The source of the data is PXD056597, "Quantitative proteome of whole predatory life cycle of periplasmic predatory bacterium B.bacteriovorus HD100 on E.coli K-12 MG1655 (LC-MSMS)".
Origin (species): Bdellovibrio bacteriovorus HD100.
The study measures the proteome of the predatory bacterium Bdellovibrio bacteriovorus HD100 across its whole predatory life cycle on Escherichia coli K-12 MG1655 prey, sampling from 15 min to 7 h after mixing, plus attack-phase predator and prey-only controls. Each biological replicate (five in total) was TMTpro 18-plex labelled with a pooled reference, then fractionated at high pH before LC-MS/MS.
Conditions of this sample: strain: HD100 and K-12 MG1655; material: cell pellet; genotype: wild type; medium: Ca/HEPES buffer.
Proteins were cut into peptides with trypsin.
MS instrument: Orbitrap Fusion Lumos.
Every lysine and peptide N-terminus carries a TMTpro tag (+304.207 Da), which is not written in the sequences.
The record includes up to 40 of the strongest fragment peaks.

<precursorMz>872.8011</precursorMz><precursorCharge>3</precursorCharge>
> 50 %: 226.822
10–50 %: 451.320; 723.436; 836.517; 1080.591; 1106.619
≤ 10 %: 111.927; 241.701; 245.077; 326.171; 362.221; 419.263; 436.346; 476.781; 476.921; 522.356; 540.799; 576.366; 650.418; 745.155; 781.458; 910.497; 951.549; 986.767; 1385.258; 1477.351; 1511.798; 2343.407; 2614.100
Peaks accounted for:
451.32 → y1
522.36 → y2
650.42 → y3
781.46 → y4
910.50 → y5
1106.62 → y7
576.37 → b3
723.44 → b4
836.52 → b5
951.55 → b6
1080.59 → b7
326.17 → PVE internal
Matches:
* GTLFLDEIGEMPVEMQAK (0.99)
Modified residues: only the fixed ones
Chemical formula: C104[13C]14H192N22[15N]4O35S2
Theoretical neutral mass: 2615.3836 Da
Precursor mass error: -0.8 ppm
Bond coverage: 11 of 17
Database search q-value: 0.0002
Protein match: NtrC family transcriptional regulator (Bd1891, Q6MLW2)
Position in protein: 308-325
Order taken from the database: G1-L3, I8-M11, P12-V13